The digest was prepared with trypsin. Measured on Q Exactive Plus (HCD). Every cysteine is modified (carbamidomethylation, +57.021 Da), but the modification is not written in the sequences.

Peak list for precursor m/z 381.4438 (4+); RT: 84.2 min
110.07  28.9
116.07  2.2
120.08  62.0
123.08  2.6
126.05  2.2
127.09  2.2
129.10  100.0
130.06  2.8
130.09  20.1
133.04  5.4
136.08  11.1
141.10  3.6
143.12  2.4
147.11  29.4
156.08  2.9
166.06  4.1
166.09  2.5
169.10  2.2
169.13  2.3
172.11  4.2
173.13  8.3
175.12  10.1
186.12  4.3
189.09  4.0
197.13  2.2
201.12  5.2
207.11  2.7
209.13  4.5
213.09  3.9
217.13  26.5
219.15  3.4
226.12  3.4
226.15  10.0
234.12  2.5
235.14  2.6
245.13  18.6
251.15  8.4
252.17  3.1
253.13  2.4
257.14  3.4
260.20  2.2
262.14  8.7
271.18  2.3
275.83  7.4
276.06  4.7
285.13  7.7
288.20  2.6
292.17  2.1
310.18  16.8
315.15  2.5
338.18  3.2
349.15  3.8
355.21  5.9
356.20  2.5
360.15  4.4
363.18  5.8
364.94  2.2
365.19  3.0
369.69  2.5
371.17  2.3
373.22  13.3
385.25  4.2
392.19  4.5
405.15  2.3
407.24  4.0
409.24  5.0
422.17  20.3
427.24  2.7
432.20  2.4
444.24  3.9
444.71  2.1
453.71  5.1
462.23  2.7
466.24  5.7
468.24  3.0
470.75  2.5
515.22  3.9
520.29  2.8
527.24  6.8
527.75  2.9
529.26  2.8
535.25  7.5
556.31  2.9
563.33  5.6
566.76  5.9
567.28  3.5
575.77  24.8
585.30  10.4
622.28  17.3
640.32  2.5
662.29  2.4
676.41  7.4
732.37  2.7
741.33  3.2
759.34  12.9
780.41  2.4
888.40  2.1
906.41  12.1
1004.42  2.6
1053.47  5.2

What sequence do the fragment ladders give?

A neutral mass of 1521.746 Da follows from the precursor at m/z 381.4438 with charge 4+.

y series, C-terminal end first, starting from the mass of water plus a proton (19.018):
y1 147.11: +128.09 = K
y2 262.14: +115.03 = D
y3 422.17: +160.03 = C(+57.02)
y4 535.25: +113.08 = L/I
y5 622.28: +87.03 = S
y6 759.34: +137.06 = H
y7 906.41: +147.07 = F
y8 1053.47: +147.06 = F
End of the y ladder to MH+: 469.28 = a stretch of undetermined residues

b ladder, starting at 1.007 for a proton, read from the N-terminus:
b2 245.13: +244.12 = tentatively F + P, or L/I + M, order unknown
b3 373.22: +128.09 = K

The complement of y 1053.47 lies 97.07 from b 373.22: P

Putting the steps together: [244.12]KPFFHSLCDK. This is not a full sequence. Leu and Ile weigh the same, so both are written L.

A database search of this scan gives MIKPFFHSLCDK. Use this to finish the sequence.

- MI: calculated 244.125, observed 244.12
Calculated mass 1521.747 Da; observed 1521.746 Da.

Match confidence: 99%
Fragment matches:
| m/z | ion |
|---|---|
| 110.07 | Imm-H |
| 120.08 | Imm-F |
| 129.10 | y1-H2O |
| 130.09 | y1-NH3 |
| 133.04 | Imm-C(cam) |
| 147.11 | y1 |
| 173.13 | int. SL-CO |
| 201.12 | int. SL |
| 217.13 | a2 |
| 226.15 | int. KP |
| 245.13 | b2 |
| 257.14 | int. FH-CO |
| 262.14 | y2 |
| 276.06 | int. CD |
| 285.13 | int. FH |
| 338.18 | int. HSL |
| 355.21 | b3-H2O |
| 356.20 | b3-NH3 |
| 371.17 | y6-H2O++ |
| 373.22 | b3 |
| 392.19 | int. PFF |
| 405.15 | y3-NH3 |
| 422.17 | y3 |
| 432.20 | int. FFH |
| 444.71 | y7-H2O++ |
| 453.71 | y7++ |
| 520.29 | int. KPFF |
| 527.24 | y8++ |
| 529.26 | int. PFFH |
| 535.25 | y4 |
| 566.76 | y9-H2O++ |
| 575.77 | y9++ |
| 622.28 | y5 |
| 741.33 | y6-H2O |
| 759.34 | y6 |
| 888.40 | y7-H2O |
| 906.41 | y7 |
| 1053.47 | y8 |